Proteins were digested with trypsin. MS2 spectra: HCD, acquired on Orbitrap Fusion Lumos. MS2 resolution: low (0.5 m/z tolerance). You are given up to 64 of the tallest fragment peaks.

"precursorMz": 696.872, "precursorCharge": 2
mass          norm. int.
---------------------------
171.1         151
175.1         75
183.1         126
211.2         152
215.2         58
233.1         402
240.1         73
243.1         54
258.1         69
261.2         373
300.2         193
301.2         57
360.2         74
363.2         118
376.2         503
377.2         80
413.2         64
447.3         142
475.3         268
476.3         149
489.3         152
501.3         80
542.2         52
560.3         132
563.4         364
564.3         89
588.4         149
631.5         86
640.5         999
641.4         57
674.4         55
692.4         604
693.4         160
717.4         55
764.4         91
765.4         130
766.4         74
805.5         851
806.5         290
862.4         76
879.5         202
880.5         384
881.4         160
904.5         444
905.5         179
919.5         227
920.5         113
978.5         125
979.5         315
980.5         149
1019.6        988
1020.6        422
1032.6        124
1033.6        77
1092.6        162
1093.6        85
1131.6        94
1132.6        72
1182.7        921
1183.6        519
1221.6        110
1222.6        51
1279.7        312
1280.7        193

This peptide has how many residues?
Length: 12 residues.

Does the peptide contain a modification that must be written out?
No reportable modification.

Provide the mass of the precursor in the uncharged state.
1391.729 Da, which is the difference m/z − 1.00728 multiplied by 2.

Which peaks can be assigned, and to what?
175.1: y1 +R
363.2: y3 +ST
476.3: y4 +I
563.4: y5 +S
692.4: y6 +E
805.5: y7 +L
904.5: y8 +V
1019.6: y9 +D
1182.7: y10 +Y
1279.7: y11 +P
640.5: y11^2+
211.2: b2 +IP
489.3: b4 +YD
588.4: b5 +V
258.1: y2-H2O
674.4: y6-H2O
501.3: y9-H2O^2+
631.5: y11-H2O^2+
183.1: a2
560.3: a5
564.3: y5 iso1
693.4: y6 iso1
806.5: y7 iso1
905.5: y8 iso1
1020.6: y9 iso1
1183.6: y10 iso1
1280.7: y11 iso1

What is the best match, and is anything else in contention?
IPYDVLESISTR
Reliability: firm, 99%
Not ruled out: none in contention

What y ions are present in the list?
y1, y3, y4, y5, y6, y7, y8, y9, y10 and y11.

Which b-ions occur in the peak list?
b2, b4 and b5.

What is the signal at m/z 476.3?
m/z 476.3 is y4: the last 4 residues (ISTR), charge 1+.